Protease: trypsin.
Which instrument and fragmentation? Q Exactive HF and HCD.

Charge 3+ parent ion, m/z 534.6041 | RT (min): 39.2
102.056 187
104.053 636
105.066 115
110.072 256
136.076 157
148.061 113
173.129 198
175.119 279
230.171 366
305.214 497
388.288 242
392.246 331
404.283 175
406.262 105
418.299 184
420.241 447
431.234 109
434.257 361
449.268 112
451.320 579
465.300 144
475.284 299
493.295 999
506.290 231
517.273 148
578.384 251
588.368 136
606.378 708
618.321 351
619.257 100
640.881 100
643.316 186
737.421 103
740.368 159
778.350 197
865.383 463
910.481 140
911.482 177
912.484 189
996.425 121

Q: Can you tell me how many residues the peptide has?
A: The peptide has 11 residues.

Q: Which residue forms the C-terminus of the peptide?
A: The residue is glutamate (E).

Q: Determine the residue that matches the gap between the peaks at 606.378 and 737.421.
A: The interval measures 131.043 and matches methionine (M), residue mass 131.040.

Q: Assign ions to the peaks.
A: 148.061 = y1+, 517.273 = y4+, 618.321 = y5+, 778.350 = y6+, 865.383 = y7+, 996.425 = y8+, 392.246 = b1+, 493.295 = b2+, 606.378 = b3+, 737.421 = b4+, 475.284 = b2-H2O+, 588.368 = b3-H2O+, 465.300 = a2+, 578.384 = a3+, 102.056 = imm E, 104.053 = imm M, 305.214 = tag ion

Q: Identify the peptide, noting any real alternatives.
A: (tmtpro)-STIMSC(cam)TNRVE
Estimated probability: 99%